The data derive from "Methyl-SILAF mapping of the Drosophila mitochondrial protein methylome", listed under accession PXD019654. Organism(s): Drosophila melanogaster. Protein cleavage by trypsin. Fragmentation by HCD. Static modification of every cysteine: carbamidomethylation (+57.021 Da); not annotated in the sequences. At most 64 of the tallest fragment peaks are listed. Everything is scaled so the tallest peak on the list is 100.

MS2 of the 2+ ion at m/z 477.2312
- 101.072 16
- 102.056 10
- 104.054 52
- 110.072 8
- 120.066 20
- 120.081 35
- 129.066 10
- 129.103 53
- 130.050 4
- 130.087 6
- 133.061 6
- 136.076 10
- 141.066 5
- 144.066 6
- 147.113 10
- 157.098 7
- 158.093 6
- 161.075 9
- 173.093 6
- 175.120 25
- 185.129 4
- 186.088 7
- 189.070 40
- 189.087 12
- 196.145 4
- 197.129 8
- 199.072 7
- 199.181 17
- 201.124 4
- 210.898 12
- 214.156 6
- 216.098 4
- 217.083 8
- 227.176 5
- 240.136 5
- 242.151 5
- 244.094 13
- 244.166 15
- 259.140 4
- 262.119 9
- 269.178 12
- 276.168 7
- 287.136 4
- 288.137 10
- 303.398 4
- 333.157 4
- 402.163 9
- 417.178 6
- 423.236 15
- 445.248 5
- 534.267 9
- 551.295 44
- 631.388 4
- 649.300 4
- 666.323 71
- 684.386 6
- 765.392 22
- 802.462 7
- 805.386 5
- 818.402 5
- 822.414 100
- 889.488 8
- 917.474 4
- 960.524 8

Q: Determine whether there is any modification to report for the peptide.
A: No, none to report.

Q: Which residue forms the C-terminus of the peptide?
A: Residue: arginine (R).

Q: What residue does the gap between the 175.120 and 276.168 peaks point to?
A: The gap amounts to 101.048; the matching residue is threonine (T) at residue mass 101.048.

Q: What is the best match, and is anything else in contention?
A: MGVDQFTR, 99%

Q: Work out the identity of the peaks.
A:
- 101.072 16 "imm. Q"
- 102.056 10 "none"
- 104.054 52 "imm. M"
- 110.072 8 "none"
- 120.066 20 "none"
- 120.081 35 "imm. F"
- 129.066 10 "none"
- 129.103 53 "internal-GV-CO"
- 130.050 4 "none"
- 130.087 6 "none"
- 133.061 6 "none"
- 136.076 10 "none"
- 141.066 5 "none"
- 144.066 6 "none"
- 147.113 10 "none"
- 157.098 7 "internal-GV"
- 158.093 6 "y1-NH3"
- 161.075 9 "a2"
- 173.093 6 "none"
- 175.120 25 "y1"
- 185.129 4 "none"
- 186.088 7 "none"
- 189.070 40 "b2"
- 189.087 12 "none"
- 196.145 4 "none"
- 197.129 8 "none"
- 199.072 7 "none"
- 199.181 17 "none"
- 201.124 4 "none"
- 210.898 12 "none"
- 214.156 6 "none"
- 216.098 4 "internal-DQ-CO"
- 217.083 8 "none"
- 227.176 5 "none"
- 240.136 5 "none"
- 242.151 5 "none"
- 244.094 13 "internal-DQ"
- 244.166 15 "none"
- 259.140 4 "y2-NH3"
- 262.119 9 "none"
- 269.178 12 "none"
- 276.168 7 "y2"
- 287.136 4 "none"
- 288.137 10 "b3"
- 303.398 4 "none"
- 333.157 4 "none"
- 402.163 9 "none"
- 417.178 6 "none"
- 423.236 15 "y3"
- 445.248 5 "none"
- 534.267 9 "y4-NH3"
- 551.295 44 "y4"
- 631.388 4 "none"
- 649.300 4 "y5-NH3"
- 666.323 71 "y5"
- 684.386 6 "none"
- 765.392 22 "y6"
- 802.462 7 "none"
- 805.386 5 "y7-NH3"
- 818.402 5 "none"
- 822.414 100 "y7"
- 889.488 8 "none"
- 917.474 4 "none"
- 960.524 8 "none"